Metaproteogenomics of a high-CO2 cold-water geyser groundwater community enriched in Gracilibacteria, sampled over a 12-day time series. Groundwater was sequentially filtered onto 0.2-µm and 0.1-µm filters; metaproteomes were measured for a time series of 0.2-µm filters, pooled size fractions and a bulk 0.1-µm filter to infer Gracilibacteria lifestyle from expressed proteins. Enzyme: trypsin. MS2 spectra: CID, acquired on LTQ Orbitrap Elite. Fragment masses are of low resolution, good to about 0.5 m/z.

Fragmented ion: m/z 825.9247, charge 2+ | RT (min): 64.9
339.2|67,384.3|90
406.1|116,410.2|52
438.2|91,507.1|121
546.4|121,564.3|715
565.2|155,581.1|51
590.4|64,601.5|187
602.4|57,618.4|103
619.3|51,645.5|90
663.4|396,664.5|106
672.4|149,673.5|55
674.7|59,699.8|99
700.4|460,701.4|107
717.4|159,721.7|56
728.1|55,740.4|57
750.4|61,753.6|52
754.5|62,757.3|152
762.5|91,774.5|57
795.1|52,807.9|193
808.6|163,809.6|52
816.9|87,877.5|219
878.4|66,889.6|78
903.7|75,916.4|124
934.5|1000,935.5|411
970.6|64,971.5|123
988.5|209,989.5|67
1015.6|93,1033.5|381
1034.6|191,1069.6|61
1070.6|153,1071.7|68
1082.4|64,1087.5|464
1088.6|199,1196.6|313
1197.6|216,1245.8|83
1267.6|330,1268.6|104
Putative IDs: {"GNLVAYVGDVVGTGSSR": 0.99}
PTMs: none | Calculated mass: 1649.8373 Da | Error: -1.5 ppm | Explained intensity: 81% | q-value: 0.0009 | Order not shown by the fragments: G1-N2, L3-V4, G14-R17
Peak assignments: {"384.3": "b4", "406.1": "y4", "438.2": "b5-NH3", "507.1": "y5", "564.3": "y6", "565.2": "y6 isotope", "618.4": "b6", "619.3": "b6 isotope", "663.4": "y7", "664.5": "y7 isotope", "700.4": "b7-NH3", "701.4": "b7-NH3 isotope", "717.4": "b7", "740.4": "y15^2", "757.3": "b8-NH3", "762.5": "y8", "774.5": "b8", "816.9": "precursor-H2O^2", "877.5": "y9", "878.4": "y9 isotope", "889.6": "b9", "916.4": "y10-H2O", "934.5": "y10", "935.5": "y10 isotope", "970.6": "b10-H2O", "971.5": "b10-NH3", "988.5": "b10", "989.5": "b10 isotope", "1015.6": "y11-H2O", "1033.5": "y11", "1034.6": "y11 isotope", "1069.6": "b11-H2O", "1070.6": "b11-NH3", "1071.7": "b11-NH3 isotope", "1087.5": "b11", "1088.6": "b11 isotope", "1196.6": "y12", "1197.6": "y12 isotope", "1245.8": "b13", "1267.6": "y13", "1268.6": "y13 isotope"}